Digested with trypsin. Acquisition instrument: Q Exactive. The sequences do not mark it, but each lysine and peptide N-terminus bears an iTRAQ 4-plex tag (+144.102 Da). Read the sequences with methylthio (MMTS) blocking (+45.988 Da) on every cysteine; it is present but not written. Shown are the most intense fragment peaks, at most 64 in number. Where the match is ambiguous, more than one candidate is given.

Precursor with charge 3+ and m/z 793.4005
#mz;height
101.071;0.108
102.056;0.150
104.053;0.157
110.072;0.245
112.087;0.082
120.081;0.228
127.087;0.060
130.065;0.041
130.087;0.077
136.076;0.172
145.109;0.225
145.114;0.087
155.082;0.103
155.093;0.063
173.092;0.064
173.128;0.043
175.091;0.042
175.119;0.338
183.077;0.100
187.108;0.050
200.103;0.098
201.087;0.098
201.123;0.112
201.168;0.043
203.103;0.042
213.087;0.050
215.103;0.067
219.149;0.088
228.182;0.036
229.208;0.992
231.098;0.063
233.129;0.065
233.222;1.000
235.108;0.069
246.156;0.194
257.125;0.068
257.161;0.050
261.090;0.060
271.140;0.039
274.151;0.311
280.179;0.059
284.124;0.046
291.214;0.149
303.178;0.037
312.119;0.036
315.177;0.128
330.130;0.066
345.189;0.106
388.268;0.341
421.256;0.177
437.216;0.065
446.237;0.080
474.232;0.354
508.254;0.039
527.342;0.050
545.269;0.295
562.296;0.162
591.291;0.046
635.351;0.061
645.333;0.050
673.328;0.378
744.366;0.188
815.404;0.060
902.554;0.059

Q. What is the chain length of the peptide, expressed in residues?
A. 20 residues long.

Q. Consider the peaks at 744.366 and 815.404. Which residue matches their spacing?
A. The match is alanine (A): gap 71.038, residue mass 71.037.

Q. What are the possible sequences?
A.
  EAEAQAAMEANSEGSLTRPK: 99%

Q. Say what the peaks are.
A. 291.214 y1, 388.268 y2, 902.554 y7, 274.151 b1, 345.189 b2, 474.232 b3, 545.269 b4, 673.328 b5, 744.366 b6, 815.404 b7, 527.342 y3-NH3, 246.156 a1, 446.237 a3, 645.333 a5, 271.140 internal-AQA, 101.071 imm. Q, 102.056 imm. E, 104.053 imm. M, 112.087 imm. R-NH3, 145.109 tag ion